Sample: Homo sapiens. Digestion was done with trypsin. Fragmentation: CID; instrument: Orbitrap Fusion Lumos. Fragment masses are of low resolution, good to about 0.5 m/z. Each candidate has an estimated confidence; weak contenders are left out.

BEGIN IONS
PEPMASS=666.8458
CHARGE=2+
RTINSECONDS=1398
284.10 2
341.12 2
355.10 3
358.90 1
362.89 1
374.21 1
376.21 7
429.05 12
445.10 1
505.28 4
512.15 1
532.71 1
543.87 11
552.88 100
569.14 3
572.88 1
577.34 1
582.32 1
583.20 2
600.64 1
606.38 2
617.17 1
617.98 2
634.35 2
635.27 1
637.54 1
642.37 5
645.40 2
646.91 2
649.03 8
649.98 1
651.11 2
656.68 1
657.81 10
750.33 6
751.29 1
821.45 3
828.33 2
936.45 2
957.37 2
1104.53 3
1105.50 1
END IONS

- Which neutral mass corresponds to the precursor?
  1331.677 Da [(m/z − 1.00728) × 2].

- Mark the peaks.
  376.21  y1
505.28  y2
606.38  y3
750.33  y5
821.45  y6
936.45  y7
1104.53  y9
552.88  y9 2+
512.15  b5
583.20  b6
828.33  b9
957.37  b10
543.87  y9-H2O 2+
642.37  a7
657.81  prec-H2O 2+
751.29  y5 iso1
1105.50  y9 iso1

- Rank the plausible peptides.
    VEPADASGTEK(tmt) | 0.99

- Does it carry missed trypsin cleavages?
  No site was missed.